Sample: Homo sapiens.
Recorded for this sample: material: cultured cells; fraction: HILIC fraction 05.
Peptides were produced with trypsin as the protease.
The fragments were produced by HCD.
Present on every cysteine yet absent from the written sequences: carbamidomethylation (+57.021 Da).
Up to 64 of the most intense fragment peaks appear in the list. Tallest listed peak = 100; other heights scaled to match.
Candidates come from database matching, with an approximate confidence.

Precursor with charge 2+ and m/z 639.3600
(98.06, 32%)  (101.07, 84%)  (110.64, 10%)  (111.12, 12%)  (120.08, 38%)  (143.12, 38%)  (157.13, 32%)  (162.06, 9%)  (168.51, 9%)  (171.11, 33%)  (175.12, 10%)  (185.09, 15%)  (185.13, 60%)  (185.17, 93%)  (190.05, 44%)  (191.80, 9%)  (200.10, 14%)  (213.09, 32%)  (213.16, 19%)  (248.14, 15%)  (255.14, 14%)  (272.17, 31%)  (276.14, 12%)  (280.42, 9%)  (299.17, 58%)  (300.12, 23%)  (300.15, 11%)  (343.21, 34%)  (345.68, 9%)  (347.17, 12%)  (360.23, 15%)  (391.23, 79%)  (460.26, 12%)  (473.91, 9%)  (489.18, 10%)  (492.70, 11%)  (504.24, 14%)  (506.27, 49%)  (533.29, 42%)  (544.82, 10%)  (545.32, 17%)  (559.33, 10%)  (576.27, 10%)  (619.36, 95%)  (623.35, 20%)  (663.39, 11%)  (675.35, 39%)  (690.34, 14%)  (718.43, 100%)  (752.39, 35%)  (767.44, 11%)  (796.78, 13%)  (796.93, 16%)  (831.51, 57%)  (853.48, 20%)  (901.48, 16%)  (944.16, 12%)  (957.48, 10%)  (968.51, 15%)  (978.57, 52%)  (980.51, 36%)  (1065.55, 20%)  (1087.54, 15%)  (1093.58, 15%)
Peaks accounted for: 101.07 (imm. Q), 120.08 (imm. F), 143.12 (a2), 171.11 (b2), 175.12 (y1), 255.14 (y2-NH3), 272.17 (y2), 299.17 (b3), 343.21 (y3), 347.17 (int(AQF)), 360.23 (int(FLV)), 460.26 (int(AQFL)), 506.27 (y4), 545.32 (y9-NH3++), 559.33 (b5), 619.36 (y5), 718.43 (y6), 831.51 (y7), 978.57 (y8)
Possible identities:
- VAQFLVIYAPR as its M+1 isotope, 0.85
PTMs: none
Molecular formula: C62H97N15O14
Calculated mass: 1275.7339 Da
Intensity explained: 44%
Bonds covered: 9 of 10
Protein: Rab3 GTPase-activating protein non-catalytic subunit (RAB3GAP2, Q9H2M9)
Residues: 461-471
Taxon: Homo sapiens